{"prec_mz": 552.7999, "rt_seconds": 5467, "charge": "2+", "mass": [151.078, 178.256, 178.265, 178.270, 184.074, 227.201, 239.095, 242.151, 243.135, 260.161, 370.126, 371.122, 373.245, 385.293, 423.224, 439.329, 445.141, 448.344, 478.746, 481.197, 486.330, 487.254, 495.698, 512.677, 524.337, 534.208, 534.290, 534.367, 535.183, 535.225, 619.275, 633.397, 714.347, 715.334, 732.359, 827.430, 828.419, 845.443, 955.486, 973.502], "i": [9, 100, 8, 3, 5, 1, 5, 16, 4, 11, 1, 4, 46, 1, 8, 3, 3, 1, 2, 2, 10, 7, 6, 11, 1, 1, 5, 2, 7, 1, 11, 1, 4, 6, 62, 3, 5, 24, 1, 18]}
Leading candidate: ELNDFIIQL (low, 50%) or NDEIFLIQL (low, 40%) or DELFNIIQL (very low, 10%)
Observed mass: 1103.585 Da
Fragment matches for the leading candidate: 732.359 b(6), 373.245 y(3), 845.443 b(7), 973.502 b(8), 242.151 y(2)-18, 260.161 y(2), 619.275 b(5), 486.330 y(4), 715.334 b(6)-17, 828.419 b(7)-17, 243.135 b(2), 714.347 b(6)-18, 827.430 b(7)-18, 633.397 y(5), 955.486 b(8)-18

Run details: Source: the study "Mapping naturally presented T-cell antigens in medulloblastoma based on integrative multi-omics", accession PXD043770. Sample source (organism): Homo sapiens. Experimental condition: material: brain tumor tissue; clinical group: medulloblastoma; extract: HLA class I immunoprecipitation (W6/32). The peptides went into the measurement without being digested by a protease. Peptides were fragmented with CID and the spectra were recorded on Orbitrap Fusion Lumos.